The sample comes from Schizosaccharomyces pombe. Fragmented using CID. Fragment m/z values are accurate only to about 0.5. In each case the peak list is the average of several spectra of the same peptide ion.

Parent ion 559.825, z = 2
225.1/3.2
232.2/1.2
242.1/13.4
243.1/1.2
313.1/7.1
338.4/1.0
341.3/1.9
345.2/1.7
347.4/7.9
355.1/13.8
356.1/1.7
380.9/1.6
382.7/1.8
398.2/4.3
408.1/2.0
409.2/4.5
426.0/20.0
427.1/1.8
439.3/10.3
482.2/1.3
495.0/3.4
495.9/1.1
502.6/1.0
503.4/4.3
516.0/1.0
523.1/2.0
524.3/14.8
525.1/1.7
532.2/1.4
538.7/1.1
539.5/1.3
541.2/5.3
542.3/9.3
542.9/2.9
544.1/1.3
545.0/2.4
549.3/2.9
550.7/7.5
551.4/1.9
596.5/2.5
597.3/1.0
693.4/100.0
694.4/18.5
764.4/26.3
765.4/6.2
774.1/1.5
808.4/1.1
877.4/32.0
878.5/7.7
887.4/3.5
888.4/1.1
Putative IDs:
#1 LQLAPGGHLGR - 99%
Calculated mass: 1117.6356 Da | Cleavages seen: 6 of 10 | Order not shown by the fragments: G6-L9, G10-R11
Fragment ions: b2-NH3 = 225.1, b2 = 242.1, y7^2+ = 347.4, b3 = 355.1, b3 13C = 356.1, a4 = 398.2, b4-NH3 = 409.2, b4 = 426.0, b4 13C = 427.1, y9^2+ = 439.3, y10^2+ = 503.4, b5 = 523.1, p-H2O^2+ = 550.7, y7 = 693.4, y7 13C = 694.4, y8 = 764.4, y8 13C = 765.4, y9 = 877.4, y9 13C = 878.5, b9 = 887.4, b9 13C = 888.4